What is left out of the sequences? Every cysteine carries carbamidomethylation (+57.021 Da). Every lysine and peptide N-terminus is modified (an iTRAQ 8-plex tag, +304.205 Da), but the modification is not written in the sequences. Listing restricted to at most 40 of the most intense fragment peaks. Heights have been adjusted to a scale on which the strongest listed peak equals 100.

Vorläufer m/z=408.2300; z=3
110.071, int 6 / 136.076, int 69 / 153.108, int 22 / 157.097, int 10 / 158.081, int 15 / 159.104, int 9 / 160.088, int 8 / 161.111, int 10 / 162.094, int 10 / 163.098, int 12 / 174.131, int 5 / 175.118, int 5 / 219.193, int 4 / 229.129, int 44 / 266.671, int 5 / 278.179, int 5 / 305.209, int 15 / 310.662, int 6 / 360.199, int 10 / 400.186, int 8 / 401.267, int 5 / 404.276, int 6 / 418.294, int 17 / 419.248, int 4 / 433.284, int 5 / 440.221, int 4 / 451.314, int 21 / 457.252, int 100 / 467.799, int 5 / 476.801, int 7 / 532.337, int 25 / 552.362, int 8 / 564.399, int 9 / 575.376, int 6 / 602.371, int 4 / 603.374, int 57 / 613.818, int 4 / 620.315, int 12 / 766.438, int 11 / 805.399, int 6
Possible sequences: {"LGGAYPGQR": "near certain, 99%"}
Calculated mass: 1221.6773 Da | Precursor error: -7.4 ppm | Explained intensity: 62% | Backbone bonds with an ion: 6 of 8 | From protein: Uncharacterized protein (PTTT1_LOCUS27665, A0A8J9X7S6) | Measured neutral mass: 1221.668 Da
Explained peaks: 136.08 [immonium Y]; 175.12 [y1]; 229.13 [y4++]; 310.66 [y5++]; 360.20 [y3]; 418.29 [b1]; 440.22 [y4-NH3]; 457.25 [y4]; 532.34 [b3]; 603.37 [b4]; 620.32 [y5]; 766.44 [b5]; 805.40 [y8]

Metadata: This one is from Phaeodactylum tricornutum. Recorded for this sample: material: cells. The protein sample was treated with trypsin for digestion. The data come from LTQ Orbitrap Velos.